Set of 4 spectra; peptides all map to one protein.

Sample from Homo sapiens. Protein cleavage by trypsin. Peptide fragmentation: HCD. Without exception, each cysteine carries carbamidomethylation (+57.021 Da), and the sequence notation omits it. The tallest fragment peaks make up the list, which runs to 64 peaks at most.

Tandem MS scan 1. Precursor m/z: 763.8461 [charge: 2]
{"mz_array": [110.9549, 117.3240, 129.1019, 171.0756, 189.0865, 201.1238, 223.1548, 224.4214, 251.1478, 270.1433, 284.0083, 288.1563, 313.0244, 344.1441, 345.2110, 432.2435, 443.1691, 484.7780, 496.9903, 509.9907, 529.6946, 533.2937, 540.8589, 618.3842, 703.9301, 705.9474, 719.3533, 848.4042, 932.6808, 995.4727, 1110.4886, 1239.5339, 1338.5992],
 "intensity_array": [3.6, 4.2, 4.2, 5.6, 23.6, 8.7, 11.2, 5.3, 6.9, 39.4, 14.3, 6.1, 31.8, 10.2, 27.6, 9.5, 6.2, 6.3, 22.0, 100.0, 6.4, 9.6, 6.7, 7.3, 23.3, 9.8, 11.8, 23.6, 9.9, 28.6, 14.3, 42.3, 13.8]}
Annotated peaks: 1239.5339 = y11; 270.1433 = b3-H2O; 995.4727 = y9; 345.2110 = y3; 848.4042 = y8; 189.0865 = b2; 1110.4886 = y10; 1338.5992 = y12; 719.3533 = y7; 344.1441 = VED internal; 533.2937 = y5; 432.2435 = y4; 201.1238 = TV internal; 288.1563 = b3; 171.0756 = b2-H2O; 129.1019 = y1-H2O
Assignment: STVEDFEAN[+0.9840]TSPTK
Confidence: confident
Close rivals: none

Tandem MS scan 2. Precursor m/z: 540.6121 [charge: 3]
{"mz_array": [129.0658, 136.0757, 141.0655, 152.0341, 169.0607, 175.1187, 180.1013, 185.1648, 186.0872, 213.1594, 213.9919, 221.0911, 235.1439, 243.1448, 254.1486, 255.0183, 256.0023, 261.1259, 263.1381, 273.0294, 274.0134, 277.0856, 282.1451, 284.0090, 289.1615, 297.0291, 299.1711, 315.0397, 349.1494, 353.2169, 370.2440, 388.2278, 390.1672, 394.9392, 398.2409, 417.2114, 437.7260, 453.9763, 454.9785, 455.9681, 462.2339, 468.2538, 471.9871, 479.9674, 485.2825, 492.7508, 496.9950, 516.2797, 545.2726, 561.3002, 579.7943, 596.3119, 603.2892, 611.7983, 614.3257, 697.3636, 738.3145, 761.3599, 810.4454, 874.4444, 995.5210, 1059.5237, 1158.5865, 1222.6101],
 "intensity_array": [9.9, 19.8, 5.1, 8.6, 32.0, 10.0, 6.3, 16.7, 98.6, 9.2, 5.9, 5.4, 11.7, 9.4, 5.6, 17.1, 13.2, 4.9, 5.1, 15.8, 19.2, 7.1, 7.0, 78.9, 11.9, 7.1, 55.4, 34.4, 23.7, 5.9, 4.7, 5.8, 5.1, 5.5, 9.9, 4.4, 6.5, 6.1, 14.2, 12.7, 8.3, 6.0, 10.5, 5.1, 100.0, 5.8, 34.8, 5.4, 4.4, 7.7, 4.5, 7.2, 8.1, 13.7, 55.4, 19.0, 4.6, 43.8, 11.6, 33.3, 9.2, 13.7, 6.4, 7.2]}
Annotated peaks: 485.2825 = y4; 186.0872 = b2; 299.1711 = b3; 614.3257 = y5; 761.3599 = y6; 874.4444 = y7; 169.0607 = b2-NH3; 349.1494 = YGQ internal; 136.0757 = immonium Y; 697.3636 = y6-CH4SO; 185.1648 = LV-CO internal; 1059.5237 = y9; 611.7983 = y10 2+; 289.1615 = y2; 235.1439 = VY-CO internal; 810.4454 = y7-CH4SO; 175.1187 = y1; 398.2409 = b4; 243.1448 = y4 2+; 995.5210 = y9-CH4SO; 213.1594 = LV internal; 462.2339 = YGQL internal; 603.2892 = y10-NH3 2+; 561.3002 = b5; 596.3119 = y5-H2O; 277.0856 = M[+15.9949]E internal; 282.1451 = b3-NH3; 437.7260 = y7 2+; 1158.5865 = y10-CH4SO; 468.2538 = y4-NH3; 388.2278 = y3; 492.7508 = y8-H2O 2+; 221.0911 = YG internal; 390.1672 = LM[+15.9949]E internal; 263.1381 = VY internal; 261.1259 = LM[+15.9949] internal; 370.2440 = a4; 579.7943 = y10-CH4SO 2+
Assignment: GQLVYGQLM[+15.9949]EPVNR
Confidence: confident
Close rivals: none

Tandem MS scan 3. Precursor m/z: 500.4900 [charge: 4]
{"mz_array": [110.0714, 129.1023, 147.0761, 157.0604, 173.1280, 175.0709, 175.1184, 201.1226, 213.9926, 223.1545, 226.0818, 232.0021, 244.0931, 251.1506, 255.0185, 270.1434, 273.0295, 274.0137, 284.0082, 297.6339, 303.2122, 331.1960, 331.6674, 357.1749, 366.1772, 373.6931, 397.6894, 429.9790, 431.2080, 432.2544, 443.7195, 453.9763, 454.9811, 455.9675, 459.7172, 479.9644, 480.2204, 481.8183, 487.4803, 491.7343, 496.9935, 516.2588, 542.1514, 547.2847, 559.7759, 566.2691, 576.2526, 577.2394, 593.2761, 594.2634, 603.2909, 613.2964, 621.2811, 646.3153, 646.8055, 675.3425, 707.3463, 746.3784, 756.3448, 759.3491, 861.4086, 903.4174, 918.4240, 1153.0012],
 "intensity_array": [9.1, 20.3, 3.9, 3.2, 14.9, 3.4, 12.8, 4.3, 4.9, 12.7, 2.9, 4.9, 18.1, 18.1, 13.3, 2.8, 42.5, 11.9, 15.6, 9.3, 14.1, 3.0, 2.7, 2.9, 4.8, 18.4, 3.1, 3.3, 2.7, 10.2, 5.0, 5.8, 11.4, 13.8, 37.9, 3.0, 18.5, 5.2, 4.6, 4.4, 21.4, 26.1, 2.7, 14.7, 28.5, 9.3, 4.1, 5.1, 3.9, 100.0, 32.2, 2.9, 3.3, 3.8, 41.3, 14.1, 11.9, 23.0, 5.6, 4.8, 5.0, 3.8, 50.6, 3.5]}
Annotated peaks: 594.2634 = b5; 918.4240 = y8; 646.8055 = y12 2+; 459.7172 = y8 2+; 603.2909 = y11 2+; 559.7759 = y10 2+; 516.2588 = y9 2+; 746.3784 = y6; 480.2204 = b4; 373.6931 = y6 2+; 244.0931 = QD internal; 251.1506 = b2; 173.1280 = LS-CO internal; 547.2847 = y4; 303.2122 = y2; 675.3425 = y5; 175.1184 = y1; 223.1545 = a2; 707.3463 = b6; 432.2544 = y3; 566.2691 = a5; 297.6339 = b5 2+; 110.0714 = immonium H; 577.2394 = b5-NH3; 861.4086 = y7; 366.1772 = b3; 201.1226 = LS internal; 576.2526 = b5-H2O; 147.0761 = SS-CO internal; 175.0709 = SS internal; 157.0604 = SS-H2O internal; 397.6894 = b7 2+; 357.1749 = LGDA internal; 431.2080 = y7 2+
Assignment: HIN[+0.9840]NNLSSSLGDAQDEKR
Confidence: probable
Close rivals: HINN[+0.9840]NLSSSLGDAQDEKR, unlikely
Same sequence; the site is what is uncertain.

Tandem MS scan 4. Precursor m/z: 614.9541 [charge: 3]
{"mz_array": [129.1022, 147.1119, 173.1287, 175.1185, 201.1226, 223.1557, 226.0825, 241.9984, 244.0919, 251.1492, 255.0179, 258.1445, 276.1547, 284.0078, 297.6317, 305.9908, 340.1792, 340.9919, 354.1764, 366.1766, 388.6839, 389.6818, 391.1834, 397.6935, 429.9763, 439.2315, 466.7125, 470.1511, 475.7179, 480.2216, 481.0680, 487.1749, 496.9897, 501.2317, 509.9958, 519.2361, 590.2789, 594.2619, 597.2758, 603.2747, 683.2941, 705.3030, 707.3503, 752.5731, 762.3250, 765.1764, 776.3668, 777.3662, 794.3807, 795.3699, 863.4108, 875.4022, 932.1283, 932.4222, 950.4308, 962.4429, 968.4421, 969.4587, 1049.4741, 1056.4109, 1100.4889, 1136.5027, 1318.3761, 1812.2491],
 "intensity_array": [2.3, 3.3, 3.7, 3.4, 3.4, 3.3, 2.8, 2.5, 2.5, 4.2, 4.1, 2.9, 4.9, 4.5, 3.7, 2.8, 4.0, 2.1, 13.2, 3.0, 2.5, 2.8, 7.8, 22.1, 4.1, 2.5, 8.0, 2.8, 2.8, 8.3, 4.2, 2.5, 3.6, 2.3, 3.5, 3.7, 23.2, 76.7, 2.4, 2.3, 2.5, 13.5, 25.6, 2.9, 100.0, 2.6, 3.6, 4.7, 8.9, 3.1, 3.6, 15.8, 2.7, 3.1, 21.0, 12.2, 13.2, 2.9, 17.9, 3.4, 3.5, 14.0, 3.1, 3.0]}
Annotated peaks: 762.3250 = y7; 594.2619 = b5; 707.3503 = b6; 590.2789 = y5; 397.6935 = b7 2+; 950.4308 = b9-H2O; 1049.4741 = y10; 875.4022 = y8; 1136.5027 = y11; 705.3030 = y6; 354.1764 = b6 2+; 968.4421 = b9; 962.4429 = y9; 794.3807 = b7; 480.2216 = b4; 391.1834 = y3; 276.1547 = y2; 251.1492 = b2; 173.1287 = LS-CO internal; 519.2361 = y4; 297.6317 = b5 2+; 863.4108 = b8-H2O; 776.3668 = b7-H2O; 201.1226 = LS internal; 147.1119 = y1; 223.1557 = a2; 366.1766 = b3; 258.1445 = y2-H2O; 475.7179 = b9-H2O 2+; 388.6839 = b7-H2O 2+; 244.0919 = QD internal; 501.2317 = y4-H2O; 129.1022 = y1-H2O
Assignment: HIN[+0.9840]NNLSSSLGDAQDEK
Confidence: probable
Close rivals: HINN[+0.9840]NLSSSLGDAQDEK, unlikely
Same sequence; the site is what is uncertain.

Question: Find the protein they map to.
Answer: Protein FAM171B (FAM171B, Q6P995).

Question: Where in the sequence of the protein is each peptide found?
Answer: HINNNLSSSLGDAQDEK (496-512), HINNNLSSSLGDAQDEKR (496-513), GQLVYGQLMEPVNR (566-579), STVEDFEANTSPTK (784-797).

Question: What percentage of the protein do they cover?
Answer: 6%, that is 46 of 826 residues.